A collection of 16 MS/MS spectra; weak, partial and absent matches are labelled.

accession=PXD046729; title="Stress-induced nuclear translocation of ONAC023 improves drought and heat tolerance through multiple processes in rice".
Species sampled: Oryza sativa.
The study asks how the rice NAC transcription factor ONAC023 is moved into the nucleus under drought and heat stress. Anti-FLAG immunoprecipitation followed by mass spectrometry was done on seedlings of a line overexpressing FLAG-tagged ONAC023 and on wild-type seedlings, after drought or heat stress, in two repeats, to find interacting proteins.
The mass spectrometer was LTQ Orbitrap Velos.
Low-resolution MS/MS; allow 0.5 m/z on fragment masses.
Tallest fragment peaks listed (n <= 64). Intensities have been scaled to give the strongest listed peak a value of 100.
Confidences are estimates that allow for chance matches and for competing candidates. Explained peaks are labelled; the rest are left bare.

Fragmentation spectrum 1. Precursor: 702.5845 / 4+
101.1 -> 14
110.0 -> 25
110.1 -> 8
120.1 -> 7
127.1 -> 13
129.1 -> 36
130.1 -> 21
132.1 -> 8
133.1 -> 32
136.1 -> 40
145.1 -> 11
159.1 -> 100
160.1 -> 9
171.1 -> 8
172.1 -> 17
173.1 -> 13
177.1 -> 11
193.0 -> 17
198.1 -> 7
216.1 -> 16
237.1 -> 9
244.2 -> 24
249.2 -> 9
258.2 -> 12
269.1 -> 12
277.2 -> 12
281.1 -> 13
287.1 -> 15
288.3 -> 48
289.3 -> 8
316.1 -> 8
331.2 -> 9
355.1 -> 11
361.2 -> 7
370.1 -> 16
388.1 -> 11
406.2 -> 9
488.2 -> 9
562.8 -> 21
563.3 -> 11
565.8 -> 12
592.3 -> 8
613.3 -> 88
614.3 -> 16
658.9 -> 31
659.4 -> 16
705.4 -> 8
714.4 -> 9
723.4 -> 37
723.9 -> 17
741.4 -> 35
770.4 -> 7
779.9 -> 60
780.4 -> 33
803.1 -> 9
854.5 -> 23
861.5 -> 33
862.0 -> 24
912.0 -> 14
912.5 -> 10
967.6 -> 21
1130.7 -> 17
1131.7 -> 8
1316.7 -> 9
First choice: no peptide assigned

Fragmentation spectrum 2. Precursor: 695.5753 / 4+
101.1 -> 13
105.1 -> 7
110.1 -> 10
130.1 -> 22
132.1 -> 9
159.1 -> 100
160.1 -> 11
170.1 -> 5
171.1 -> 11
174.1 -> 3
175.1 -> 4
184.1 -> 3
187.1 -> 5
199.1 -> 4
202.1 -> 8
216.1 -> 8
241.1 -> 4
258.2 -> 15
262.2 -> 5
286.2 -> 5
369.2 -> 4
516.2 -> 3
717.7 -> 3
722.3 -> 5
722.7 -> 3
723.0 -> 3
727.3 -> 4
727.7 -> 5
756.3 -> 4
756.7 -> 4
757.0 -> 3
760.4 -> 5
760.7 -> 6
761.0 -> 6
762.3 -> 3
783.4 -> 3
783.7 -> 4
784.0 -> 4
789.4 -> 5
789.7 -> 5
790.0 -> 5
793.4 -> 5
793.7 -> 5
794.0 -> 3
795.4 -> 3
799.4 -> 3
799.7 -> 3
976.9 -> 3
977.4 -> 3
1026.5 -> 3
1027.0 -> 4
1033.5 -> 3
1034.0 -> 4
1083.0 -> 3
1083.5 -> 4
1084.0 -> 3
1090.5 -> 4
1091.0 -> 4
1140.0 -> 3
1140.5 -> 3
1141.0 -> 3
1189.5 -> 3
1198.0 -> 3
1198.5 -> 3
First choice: no reliable match

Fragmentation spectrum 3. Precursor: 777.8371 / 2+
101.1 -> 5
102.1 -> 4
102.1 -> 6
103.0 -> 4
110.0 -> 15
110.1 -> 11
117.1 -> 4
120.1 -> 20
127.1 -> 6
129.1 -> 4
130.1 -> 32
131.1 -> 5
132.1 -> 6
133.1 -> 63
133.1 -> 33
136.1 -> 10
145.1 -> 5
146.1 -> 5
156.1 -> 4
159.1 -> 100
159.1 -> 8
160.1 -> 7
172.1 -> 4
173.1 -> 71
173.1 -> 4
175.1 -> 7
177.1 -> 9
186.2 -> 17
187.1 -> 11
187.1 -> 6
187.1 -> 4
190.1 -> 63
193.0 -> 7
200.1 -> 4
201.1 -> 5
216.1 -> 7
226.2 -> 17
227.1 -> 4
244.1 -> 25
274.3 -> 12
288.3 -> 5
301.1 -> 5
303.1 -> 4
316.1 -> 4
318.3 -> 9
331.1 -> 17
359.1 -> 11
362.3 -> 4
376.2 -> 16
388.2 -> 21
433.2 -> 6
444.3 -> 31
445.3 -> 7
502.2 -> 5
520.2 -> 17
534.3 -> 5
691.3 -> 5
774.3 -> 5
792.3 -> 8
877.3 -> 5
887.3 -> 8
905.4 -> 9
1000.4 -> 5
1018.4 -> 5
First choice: unidentified

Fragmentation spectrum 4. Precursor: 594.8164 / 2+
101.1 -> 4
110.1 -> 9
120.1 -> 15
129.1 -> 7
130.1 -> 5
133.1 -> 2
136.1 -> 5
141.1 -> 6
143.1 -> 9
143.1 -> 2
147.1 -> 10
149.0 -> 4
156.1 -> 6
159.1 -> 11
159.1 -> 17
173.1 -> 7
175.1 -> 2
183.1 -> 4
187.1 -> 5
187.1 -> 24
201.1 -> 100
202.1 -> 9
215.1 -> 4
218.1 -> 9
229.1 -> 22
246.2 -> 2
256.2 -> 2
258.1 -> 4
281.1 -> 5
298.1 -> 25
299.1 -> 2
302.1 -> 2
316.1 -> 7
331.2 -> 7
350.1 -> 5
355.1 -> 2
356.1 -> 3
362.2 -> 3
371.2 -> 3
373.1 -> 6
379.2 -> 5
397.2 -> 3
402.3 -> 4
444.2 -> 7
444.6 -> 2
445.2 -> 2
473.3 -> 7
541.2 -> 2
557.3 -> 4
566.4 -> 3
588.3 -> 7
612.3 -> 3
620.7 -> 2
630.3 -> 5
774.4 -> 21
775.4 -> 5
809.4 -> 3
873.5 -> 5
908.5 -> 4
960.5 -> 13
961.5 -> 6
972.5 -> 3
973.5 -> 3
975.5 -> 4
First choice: unidentified

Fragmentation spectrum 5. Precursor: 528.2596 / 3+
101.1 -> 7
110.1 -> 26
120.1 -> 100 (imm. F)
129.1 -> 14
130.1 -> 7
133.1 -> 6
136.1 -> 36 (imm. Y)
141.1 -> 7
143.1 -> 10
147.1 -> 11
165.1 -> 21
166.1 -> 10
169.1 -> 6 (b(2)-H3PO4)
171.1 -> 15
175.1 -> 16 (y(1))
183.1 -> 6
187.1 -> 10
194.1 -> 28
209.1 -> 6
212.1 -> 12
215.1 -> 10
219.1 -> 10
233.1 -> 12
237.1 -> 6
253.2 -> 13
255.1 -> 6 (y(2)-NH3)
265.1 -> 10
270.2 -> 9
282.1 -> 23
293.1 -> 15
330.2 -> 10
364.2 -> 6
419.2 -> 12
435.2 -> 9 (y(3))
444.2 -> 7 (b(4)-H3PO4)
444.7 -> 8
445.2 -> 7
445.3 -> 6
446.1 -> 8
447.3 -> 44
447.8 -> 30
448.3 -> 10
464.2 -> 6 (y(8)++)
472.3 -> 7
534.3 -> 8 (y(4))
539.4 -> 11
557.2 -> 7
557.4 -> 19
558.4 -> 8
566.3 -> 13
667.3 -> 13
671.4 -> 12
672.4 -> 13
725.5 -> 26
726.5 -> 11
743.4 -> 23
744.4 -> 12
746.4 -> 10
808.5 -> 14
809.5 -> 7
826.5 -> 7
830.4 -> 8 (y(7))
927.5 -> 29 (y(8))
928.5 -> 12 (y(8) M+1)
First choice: VS[+79.9663]FQNPKAPVYPR
Conf.: 99%
Molecular formula: C70H108N19O21P
Share of listed intensity explained: 27%
Cleavages seen: 5 of 12

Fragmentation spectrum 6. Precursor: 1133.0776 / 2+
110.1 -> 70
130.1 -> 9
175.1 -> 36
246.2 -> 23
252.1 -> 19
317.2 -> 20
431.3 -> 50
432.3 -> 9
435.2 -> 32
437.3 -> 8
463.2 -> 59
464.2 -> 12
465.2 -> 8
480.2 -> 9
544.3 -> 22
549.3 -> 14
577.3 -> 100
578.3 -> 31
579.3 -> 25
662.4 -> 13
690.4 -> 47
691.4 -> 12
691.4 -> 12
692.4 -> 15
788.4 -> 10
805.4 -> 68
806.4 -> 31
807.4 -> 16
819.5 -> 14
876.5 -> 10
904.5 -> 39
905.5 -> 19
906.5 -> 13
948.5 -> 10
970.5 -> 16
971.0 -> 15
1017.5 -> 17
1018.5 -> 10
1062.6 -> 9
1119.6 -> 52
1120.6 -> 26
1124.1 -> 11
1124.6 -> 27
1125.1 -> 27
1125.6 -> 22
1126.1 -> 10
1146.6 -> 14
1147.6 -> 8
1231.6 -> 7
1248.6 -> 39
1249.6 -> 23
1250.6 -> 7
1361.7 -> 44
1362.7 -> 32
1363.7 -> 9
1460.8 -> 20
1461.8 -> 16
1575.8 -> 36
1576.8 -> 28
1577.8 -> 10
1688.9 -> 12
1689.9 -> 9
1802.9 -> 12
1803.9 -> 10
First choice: not identified

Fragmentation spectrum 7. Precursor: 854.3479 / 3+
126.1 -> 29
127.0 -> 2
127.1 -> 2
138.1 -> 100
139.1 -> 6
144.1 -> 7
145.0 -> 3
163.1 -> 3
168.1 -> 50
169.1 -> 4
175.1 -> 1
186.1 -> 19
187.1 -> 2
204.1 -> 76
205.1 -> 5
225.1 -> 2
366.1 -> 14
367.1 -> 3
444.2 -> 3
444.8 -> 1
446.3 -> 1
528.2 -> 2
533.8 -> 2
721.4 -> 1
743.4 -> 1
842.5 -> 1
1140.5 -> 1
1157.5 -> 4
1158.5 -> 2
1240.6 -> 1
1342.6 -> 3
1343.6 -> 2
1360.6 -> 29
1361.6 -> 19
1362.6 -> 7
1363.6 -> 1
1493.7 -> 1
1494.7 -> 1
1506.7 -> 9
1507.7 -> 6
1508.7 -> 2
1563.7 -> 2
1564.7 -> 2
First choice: unidentified

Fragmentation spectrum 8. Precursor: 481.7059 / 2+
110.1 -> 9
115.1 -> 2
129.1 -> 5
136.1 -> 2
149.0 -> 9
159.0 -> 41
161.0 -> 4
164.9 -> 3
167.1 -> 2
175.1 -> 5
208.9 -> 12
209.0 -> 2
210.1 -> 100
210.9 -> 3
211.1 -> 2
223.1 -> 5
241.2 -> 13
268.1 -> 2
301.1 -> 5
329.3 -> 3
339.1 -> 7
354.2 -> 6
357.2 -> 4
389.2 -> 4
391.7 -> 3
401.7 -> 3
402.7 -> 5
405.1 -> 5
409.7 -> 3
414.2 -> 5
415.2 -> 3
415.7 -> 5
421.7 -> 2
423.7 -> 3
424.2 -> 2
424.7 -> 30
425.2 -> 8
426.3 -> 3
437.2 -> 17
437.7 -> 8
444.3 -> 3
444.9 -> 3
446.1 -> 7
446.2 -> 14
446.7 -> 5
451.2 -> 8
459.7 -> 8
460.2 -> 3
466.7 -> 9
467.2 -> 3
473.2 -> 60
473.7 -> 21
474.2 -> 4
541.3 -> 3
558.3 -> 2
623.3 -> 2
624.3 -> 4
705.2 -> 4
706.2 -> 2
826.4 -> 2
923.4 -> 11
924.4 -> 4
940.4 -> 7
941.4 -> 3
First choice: no reliable match

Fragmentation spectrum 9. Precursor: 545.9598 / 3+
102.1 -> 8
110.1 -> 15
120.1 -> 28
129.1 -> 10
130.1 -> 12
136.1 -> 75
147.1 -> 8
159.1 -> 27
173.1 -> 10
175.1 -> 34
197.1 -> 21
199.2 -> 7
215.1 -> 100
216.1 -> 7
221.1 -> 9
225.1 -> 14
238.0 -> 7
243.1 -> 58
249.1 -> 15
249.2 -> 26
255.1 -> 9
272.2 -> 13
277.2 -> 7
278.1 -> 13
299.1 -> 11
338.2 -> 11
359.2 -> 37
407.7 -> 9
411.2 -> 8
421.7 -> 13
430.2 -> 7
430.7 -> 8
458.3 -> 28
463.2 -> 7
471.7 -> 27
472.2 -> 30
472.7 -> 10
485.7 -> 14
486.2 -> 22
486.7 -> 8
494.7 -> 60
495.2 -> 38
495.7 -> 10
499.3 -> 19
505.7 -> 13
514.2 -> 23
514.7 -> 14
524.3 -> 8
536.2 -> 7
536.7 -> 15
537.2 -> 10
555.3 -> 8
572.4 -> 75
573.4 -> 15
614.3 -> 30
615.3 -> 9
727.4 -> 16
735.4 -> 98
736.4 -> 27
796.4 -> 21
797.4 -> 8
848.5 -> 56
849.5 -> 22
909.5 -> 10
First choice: unknown

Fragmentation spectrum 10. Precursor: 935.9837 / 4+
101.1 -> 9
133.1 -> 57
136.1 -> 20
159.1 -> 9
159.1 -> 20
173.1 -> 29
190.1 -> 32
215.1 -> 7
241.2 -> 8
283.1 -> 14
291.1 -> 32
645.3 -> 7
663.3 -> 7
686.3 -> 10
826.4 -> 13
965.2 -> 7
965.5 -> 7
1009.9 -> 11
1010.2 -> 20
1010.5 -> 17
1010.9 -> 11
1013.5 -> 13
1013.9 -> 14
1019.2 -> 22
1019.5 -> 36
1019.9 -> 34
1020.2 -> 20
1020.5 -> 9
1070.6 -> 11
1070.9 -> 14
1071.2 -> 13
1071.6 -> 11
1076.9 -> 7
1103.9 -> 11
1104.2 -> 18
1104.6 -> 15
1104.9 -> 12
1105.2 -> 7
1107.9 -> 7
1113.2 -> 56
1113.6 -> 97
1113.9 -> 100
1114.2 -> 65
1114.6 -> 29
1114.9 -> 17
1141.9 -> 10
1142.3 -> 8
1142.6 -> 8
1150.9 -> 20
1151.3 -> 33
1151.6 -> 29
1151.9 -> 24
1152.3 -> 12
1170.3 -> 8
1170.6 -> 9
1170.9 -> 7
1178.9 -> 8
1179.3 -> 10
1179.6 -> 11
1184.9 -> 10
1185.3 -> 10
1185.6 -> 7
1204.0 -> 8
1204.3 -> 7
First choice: unknown

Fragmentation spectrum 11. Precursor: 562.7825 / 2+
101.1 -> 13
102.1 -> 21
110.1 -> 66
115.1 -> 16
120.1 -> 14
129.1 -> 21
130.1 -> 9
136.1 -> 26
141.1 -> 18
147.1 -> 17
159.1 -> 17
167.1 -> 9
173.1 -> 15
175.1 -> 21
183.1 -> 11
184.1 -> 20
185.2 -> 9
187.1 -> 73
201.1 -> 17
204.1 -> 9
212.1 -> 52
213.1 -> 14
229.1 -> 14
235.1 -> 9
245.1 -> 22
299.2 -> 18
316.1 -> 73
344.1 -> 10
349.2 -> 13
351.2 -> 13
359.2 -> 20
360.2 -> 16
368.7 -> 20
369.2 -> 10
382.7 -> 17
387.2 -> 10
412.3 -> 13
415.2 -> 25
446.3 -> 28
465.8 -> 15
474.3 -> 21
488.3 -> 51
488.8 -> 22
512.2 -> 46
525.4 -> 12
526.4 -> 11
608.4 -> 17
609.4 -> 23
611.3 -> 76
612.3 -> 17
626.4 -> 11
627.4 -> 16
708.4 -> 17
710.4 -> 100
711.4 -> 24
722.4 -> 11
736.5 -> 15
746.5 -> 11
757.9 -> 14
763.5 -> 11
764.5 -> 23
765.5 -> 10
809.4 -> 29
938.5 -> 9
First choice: no peptide assigned

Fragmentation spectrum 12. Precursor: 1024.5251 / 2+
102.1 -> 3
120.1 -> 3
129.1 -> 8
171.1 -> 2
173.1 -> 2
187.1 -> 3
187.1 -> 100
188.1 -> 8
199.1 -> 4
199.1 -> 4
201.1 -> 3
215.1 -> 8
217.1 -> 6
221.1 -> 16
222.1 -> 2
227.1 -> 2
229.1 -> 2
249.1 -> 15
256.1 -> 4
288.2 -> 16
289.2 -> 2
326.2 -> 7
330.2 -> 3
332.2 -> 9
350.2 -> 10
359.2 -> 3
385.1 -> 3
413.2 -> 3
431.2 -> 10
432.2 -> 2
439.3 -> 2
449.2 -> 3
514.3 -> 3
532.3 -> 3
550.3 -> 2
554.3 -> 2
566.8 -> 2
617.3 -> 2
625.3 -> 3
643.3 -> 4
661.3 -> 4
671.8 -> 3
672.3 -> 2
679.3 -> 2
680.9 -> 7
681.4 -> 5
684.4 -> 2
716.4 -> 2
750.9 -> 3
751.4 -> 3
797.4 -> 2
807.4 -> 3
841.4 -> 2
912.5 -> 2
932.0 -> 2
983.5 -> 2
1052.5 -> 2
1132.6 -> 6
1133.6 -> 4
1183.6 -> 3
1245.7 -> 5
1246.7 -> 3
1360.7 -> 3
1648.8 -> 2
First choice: not identified

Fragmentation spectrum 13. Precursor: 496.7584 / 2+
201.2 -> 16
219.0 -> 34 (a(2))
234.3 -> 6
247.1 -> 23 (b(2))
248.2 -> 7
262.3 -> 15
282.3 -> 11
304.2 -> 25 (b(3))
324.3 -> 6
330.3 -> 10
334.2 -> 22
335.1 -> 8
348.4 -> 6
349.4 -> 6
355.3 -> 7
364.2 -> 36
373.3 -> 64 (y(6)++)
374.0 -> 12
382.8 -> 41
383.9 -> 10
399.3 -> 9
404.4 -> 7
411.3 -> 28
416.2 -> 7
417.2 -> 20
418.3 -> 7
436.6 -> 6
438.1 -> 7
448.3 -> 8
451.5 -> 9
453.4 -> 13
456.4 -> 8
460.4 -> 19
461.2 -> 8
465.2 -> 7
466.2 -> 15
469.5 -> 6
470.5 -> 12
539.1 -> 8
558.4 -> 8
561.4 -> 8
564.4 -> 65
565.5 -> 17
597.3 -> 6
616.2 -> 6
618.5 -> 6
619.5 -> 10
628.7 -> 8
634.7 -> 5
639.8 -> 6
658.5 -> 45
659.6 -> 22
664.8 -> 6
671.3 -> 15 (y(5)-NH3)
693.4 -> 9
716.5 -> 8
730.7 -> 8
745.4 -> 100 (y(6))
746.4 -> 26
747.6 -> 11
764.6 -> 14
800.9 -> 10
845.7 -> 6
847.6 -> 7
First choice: FVGFS[+79.9663]KVK via the M+1 peak
Conf.: 98%
Molecular formula: C45H71N10O13P
Share of listed intensity explained: 26%
Cleavages seen: 2 of 7

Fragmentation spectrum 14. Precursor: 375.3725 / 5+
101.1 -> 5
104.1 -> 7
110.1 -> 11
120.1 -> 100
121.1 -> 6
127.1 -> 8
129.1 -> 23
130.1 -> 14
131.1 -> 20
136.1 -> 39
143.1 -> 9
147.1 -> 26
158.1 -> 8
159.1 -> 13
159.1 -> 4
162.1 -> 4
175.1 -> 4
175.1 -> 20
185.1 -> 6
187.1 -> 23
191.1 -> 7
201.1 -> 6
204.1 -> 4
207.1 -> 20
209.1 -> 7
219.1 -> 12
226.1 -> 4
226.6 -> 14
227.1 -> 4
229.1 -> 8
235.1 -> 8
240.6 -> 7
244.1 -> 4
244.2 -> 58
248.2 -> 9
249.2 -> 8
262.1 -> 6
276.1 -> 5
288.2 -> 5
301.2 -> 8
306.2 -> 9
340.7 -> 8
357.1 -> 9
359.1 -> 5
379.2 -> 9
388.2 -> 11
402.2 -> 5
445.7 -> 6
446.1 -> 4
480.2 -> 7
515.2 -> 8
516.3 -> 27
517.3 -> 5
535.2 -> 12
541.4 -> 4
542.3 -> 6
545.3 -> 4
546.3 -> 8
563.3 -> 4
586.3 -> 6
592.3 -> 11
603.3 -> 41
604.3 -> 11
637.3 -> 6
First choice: no reliable match

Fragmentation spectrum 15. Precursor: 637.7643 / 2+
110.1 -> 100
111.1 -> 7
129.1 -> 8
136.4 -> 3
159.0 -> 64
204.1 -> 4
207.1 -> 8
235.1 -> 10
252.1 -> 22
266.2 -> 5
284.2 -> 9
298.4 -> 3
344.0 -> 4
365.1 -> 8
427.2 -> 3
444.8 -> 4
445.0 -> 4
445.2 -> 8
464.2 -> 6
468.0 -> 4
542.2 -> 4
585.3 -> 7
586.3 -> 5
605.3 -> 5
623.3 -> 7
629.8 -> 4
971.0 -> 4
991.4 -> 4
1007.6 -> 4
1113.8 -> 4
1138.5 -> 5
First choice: unassigned

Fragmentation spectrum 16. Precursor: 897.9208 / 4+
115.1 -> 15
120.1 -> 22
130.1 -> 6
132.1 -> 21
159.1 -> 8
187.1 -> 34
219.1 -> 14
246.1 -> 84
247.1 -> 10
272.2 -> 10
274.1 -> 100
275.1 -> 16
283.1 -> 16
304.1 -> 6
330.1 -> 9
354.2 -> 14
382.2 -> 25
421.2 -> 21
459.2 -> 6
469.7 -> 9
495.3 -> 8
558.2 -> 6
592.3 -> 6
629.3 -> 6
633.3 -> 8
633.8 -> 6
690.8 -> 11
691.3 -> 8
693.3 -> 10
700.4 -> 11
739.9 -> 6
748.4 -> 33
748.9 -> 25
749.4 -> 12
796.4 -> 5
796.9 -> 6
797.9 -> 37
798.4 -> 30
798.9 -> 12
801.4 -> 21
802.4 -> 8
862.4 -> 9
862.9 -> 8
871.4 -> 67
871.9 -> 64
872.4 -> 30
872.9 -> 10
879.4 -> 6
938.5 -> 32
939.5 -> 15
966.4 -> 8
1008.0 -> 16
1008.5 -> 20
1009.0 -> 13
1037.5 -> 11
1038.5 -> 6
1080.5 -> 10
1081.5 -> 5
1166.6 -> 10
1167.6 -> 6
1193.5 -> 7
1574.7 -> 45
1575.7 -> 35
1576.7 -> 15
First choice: none found